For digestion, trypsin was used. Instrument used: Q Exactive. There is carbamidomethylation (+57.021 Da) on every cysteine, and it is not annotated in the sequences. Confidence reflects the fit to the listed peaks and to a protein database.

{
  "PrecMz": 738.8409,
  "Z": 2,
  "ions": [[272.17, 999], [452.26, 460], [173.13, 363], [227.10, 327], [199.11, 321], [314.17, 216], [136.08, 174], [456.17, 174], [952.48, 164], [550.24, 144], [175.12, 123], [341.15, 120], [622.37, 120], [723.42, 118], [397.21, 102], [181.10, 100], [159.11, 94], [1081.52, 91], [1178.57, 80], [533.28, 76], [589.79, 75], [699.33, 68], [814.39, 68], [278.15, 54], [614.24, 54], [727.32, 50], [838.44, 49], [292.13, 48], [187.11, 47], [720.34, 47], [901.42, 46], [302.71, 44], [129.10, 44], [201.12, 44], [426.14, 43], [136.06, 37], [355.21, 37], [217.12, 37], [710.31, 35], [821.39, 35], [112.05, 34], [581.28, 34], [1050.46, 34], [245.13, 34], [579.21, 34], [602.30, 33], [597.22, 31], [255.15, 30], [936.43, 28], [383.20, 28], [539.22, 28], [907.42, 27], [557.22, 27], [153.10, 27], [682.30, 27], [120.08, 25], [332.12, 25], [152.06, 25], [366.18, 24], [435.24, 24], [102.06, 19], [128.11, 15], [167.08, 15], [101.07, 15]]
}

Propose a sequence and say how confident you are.
SIPENDTGIPT(ph)PR (prob. 99%)

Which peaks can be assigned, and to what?
272.17 is y2, 452.26 is y4-H3PO4, 173.13 is a2, 227.10 is internal PE, 199.11 is internal PE-CO, 456.17 is internal PEND, 952.48 is y9-H3PO4, 550.24 is y4, 175.12 is y1, 341.15 is internal PEN, 622.37 is y6-H3PO4, 723.42 is y7-H3PO4, 1081.52 is y10-H3PO4, 1178.57 is y11-H3PO4, 589.79 is y11-H3PO4^2, 614.24 is internal PENDTG, 838.44 is y8-H3PO4, 720.34 is y6, 201.12 is b2, 355.21 is y3-H3PO4, 821.39 is y7, 1050.46 is y9, 255.15 is y2-NH3, 557.22 is internal PENDT, 102.06 is imm(E)

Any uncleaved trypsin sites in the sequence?
None were missed.

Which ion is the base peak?
The m/z 272.17 peak is y2, meaning the last 2 residues (PR), charge 1+.